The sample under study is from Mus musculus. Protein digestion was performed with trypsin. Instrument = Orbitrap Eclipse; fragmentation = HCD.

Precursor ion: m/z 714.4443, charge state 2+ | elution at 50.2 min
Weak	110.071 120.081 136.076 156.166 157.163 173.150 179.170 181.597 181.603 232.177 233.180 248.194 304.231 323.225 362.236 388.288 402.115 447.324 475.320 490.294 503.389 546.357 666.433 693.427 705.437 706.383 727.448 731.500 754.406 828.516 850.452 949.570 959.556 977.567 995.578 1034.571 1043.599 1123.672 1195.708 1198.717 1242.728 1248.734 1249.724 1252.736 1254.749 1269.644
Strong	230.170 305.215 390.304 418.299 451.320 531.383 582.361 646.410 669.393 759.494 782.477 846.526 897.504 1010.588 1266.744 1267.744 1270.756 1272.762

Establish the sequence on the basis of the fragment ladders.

The precursor, m/z 714.4443 with charge state 2+, has neutral mass 1426.874 Da.

y ladder (C-terminus first), start = water + proton (19.018):
y1 451.320: +432.302 = K(+304.21)
y2 582.361: +131.041 = M
y3 669.393: +87.032 = S
y4 782.477: +113.084 = L/I
y5 897.504: +115.027 = D
y6 1010.588: +113.084 = L/I
Difference between MH+ and the last y ion: 417.29 = L/I with the terminal +304.21

b-ion ladder, read starting at the N-terminus, from a single proton (1.007):
b1 418.299: +417.292 = L/I with the terminal +304.21
b2 531.383: +113.084 = L/I
b3 646.410: +115.027 = D
b4 759.494: +113.084 = L/I
b5 846.526: +87.032 = S
b6 977.567: +131.041 = M
Between the last b ion and the whole peptide (MH+ - H2O): 432.30 = K(+304.21)

Spectrum assigned to (tmtpro)-ILDLSMK(tmtpro) (calc. 1426.871 Da). Note that the steps do not separate L from I.

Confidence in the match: very high
Peak identities: [(305.215, "cleaved tag"), (390.304, "a1"), (418.299, "b1"), (451.320, "y1"), (503.389, "a2"), (531.383, "b2"), (582.361, "y2"), (646.410, "b3"), (669.393, "y3"), (705.437, "p-H2O(2+)"), (731.500, "a4"), (759.494, "b4"), (782.477, "y4"), (828.516, "b5-H2O"), (846.526, "b5"), (897.504, "y5"), (949.570, "a6"), (959.556, "b6-H2O"), (977.567, "b6"), (1010.588, "y6")]